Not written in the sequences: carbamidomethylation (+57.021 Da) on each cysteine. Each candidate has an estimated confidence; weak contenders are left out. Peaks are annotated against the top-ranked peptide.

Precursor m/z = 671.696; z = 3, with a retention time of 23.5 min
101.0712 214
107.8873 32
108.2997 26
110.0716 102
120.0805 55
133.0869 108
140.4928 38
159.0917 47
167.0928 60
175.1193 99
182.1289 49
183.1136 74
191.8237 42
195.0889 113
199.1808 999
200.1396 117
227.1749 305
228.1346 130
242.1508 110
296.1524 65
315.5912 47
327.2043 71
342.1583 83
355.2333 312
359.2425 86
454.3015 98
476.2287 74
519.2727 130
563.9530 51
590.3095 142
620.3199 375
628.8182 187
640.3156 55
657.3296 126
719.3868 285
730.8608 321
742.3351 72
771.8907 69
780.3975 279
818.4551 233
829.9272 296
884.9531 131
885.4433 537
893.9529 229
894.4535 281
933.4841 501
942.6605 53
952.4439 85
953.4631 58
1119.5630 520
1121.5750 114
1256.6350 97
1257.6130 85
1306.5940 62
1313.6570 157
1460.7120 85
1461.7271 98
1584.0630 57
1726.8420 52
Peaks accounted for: 199.1808 (a2) | 885.4433 (y15-NH3 2+) | 1119.5630 (y9) | 933.4841 (y8) | 620.3199 (y5) | 730.8608 (y12 2+) | 355.2333 (b3) | 227.1749 (b2) | 829.9272 (y14 2+) | 719.3868 (y6) | 894.4535 (y15 2+ M+1) | 780.3975 (y13 2+) | 818.4551 (y7) | 893.9529 (y15 2+) | 101.0712 (Imm-Q) | 628.8182 (y10 2+) | 1313.6570 (y11) | 884.9531 (y15-H2O 2+) | 519.2727 (y4) | 228.1346 (internal QV) | 657.3296 (y11 2+) | 200.1396 (internal QV-CO) | 195.0889 (internal GH) | 242.1508 (internal IQ) | 110.0716 (Imm-H) | 175.1193 (y1) | 1461.7271 (y12 M+1) | 454.3015 (b4) | 1256.6350 (y10) | 359.2425 (y3) | 1460.7120 (y12) | 342.1583 (internal FGH) | 327.2043 (internal QVV) | 771.8907 (y13-NH3 2+) | 167.0928 (internal GH-CO) | 120.0805 (Imm-F) | 159.0917 (Imm-W)
Candidate: LIQVVFGHWDVVTCLAR
ID confidence: high
Close rivals: nothing close
Chemical formula: C93H145N25O23S
Theoretical neutral mass: 2012.0666 Da
Bonds covered: 14 of 16
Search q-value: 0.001
Taxon: Mus musculus
Measured neutral mass: 2012.066 Da

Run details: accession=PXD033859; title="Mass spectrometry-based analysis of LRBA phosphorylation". The sample was prepared from Mus musculus. Myc-tagged LRBA was overexpressed with the vasopressin V2 receptor in HEK293T cells and treated with the V2R agonist dDAVP or vehicle. LRBA was pulled down, gel-separated and digested with different proteases to map phosphorylation sites. Conditions of this sample: strain: HEK293T; extract: trypsin digest. The digesting enzyme was trypsin. Mass spectrometer used: Orbitrap Fusion Lumos.